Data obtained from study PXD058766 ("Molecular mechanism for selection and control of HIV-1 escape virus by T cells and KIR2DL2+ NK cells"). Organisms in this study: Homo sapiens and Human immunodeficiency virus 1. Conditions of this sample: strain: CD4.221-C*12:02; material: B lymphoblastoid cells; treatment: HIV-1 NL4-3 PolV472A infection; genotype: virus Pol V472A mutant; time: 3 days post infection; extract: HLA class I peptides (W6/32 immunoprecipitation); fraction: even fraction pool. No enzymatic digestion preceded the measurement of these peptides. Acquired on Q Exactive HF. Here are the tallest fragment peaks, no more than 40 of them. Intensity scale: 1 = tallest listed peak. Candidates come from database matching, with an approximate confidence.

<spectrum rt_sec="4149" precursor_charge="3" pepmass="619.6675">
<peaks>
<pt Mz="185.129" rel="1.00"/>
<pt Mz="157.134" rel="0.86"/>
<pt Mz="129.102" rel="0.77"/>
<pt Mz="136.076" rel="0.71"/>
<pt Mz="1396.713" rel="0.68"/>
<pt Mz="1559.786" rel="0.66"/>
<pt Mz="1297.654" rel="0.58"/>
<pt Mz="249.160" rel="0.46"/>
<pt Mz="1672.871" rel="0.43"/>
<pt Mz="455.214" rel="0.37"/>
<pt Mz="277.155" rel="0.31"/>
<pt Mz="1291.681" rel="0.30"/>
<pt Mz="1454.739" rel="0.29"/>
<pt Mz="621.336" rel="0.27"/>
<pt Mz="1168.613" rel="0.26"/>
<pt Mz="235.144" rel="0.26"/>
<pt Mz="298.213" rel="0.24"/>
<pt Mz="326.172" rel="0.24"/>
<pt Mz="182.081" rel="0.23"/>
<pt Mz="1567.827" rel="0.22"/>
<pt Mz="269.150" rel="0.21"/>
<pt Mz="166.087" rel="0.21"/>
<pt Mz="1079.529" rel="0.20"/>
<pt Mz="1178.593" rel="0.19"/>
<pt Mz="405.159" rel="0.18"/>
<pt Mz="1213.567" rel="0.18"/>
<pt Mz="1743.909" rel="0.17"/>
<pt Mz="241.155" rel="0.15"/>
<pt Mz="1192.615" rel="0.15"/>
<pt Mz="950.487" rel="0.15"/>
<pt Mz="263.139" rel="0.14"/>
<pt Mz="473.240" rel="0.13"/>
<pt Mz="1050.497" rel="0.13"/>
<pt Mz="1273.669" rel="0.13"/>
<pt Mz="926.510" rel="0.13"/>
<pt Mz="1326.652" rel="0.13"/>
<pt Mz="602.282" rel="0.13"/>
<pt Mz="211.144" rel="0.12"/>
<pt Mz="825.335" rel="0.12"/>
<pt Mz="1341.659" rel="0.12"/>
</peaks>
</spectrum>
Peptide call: LALYVENQFREFKLS
Confidence: 99%
Other candidates: none found
Molecular formula: C87H133N21O24; Calculated monoisotopic mass: 1855.9832 Da; Bond coverage: 7 of 14; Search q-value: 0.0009; Stretches of unproven order: N7-Q8, F9-S15
Fragment assignments:
  926.510 y(7)
  1168.613 y(9)
  1297.654 y(10)
  1396.713 y(11)
  1559.786 y(12)
  1672.871 y(13)
  1743.909 y(14)
  185.129 b(2)
  298.213 b(3)
  157.134 a(2)
  235.144 int. YV-CO
  249.160 int. LY-CO
  263.139 int. YV
  277.155 int. LY
  136.076 imm. Y